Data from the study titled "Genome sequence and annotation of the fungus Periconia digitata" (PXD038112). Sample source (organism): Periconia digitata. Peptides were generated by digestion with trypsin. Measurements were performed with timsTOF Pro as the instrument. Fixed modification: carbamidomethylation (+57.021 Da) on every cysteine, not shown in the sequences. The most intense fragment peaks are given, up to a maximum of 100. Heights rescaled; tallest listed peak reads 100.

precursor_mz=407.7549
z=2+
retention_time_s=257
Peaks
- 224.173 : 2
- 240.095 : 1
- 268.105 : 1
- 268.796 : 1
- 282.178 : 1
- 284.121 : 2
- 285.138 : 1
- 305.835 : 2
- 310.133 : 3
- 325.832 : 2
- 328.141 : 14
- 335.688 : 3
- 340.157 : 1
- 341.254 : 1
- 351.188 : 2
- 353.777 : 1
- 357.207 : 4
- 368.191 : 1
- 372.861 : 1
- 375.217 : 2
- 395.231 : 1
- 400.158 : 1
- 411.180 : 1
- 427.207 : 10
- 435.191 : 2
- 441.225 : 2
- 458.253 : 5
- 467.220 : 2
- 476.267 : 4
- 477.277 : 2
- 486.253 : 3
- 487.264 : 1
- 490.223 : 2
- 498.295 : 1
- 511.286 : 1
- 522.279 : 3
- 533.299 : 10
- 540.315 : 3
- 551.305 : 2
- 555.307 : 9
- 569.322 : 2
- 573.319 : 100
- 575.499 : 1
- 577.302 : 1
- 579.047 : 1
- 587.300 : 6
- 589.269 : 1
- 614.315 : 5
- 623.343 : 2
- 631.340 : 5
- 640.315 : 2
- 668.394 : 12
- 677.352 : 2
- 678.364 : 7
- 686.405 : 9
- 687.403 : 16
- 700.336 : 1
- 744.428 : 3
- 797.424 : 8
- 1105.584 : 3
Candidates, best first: {"KLPTEVK": "99%"}
PTMs: none | Calculated mass: 813.4960 Da | Explained intensity: 49% | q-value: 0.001 | Protein: 5-methyltetrahydropteroyltriglutamate--homocysteine S-methyltransferase (PDIGIT_LOCUS11456, A0A9W4XNT2) | Protein positions: 343-349 | Protein's organism: Periconia digitata | Residues the ladder does not order: none
Ion assignments:
224.173  b2-H2O+
357.207  y3-H2O+
375.217  y3+
458.253  y4-H2O+
476.267  y4+
551.305  b5-H2O+
555.307  y5-H2O+
569.322  b5+
573.319  y5+
668.394  b6+
686.405  y6+